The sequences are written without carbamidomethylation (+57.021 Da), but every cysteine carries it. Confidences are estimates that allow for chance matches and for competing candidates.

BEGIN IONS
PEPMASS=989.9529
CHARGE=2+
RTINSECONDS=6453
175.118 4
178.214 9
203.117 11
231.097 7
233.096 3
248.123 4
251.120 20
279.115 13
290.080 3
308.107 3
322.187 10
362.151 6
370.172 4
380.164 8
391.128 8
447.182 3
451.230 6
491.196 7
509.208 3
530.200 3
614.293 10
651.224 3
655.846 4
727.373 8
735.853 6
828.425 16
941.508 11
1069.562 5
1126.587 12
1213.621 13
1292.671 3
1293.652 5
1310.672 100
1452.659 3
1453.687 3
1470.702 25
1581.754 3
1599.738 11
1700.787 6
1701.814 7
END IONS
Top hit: FMTECPSGQLTLYEFR
P(correct): 0.99
Close rivals: none found
Error: -2.6 ppm | Bond coverage: 14 of 15 | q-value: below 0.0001 | Neutral mass: 1977.891 Da | Order taken from the database: F1-M2
Peak assignments: 175.118 y1; 231.097 internal TE; 233.096 internal MT; 251.120 a2; 279.115 b2; 290.080 internal EC; 322.187 y2; 362.151 b3-H2O; 370.172 internal PSGQ; 380.164 b3; 391.128 internal TEC; 451.230 y3; 491.196 b4-H2O; 509.208 b4; 614.293 y4; 651.224 b5-H2O; 655.846 y11 2+; 727.373 y5; 735.853 y12 2+; 828.425 y6; 941.508 y7; 1069.562 y8; 1126.587 y9; 1213.621 y10; 1292.671 y11-H2O; 1293.652 y11-NH3; 1310.672 y11; 1453.687 y12-NH3; 1470.702 y12; 1581.754 y13-H2O; 1599.738 y13; 1700.787 y14

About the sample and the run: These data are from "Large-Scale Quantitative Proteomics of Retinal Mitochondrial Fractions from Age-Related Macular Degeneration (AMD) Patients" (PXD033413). This one is from Homo sapiens. The sample: material: retinal pigment epithelium, organelle-enriched fraction; clinical group: early AMD (Minnesota Grading System stage 2). The proteins had been digested by trypsin. Instrument of acquisition: Orbitrap Fusion Lumos.